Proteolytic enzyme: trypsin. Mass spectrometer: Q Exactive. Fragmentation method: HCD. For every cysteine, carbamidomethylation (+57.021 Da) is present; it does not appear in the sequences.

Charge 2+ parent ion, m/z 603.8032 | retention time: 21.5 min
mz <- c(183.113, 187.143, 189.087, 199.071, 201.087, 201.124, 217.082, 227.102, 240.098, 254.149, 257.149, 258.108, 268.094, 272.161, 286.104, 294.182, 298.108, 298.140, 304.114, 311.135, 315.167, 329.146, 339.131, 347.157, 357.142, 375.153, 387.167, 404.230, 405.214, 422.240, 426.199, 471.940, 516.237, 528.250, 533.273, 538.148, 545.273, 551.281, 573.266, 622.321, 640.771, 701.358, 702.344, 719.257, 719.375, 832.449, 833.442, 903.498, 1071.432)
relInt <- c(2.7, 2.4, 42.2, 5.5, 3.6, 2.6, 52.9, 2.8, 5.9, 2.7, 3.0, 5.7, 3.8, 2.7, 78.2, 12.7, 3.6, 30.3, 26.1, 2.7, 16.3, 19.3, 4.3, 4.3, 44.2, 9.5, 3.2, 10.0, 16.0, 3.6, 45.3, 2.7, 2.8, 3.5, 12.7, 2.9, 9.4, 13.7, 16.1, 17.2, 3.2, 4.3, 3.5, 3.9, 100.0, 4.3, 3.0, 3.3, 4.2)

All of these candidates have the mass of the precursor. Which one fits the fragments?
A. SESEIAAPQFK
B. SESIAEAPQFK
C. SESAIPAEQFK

C; SESAIPAEQFK.

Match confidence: 99%
Labelled peaks: {"294.182": "y2 +FK", "422.240": "y3 +Q", "551.281": "y4 +E", "622.321": "y5 +A", "719.375": "y6 +P", "832.449": "y7 +I", "903.498": "y8 +A", "217.082": "b2 +SE", "304.114": "b3 +S", "375.153": "b4 +A", "404.230": "y3-H2O", "405.214": "y3-NH3", "533.273": "y4-H2O", "701.358": "y6-H2O", "702.344": "y6-NH3", "199.071": "b2-H2O", "286.104": "b3-H2O", "357.142": "b4-H2O", "189.087": "a2", "347.157": "a4", "201.087": "int AE", "240.098": "int EQ-H2O", "254.149": "int SAI-H2O", "258.108": "int EQ", "272.161": "int SAI", "298.140": "int PAE", "311.135": "int AEQ-H2O", "329.146": "int AEQ", "426.199": "int PAEQ", "573.266": "int PAEQF"}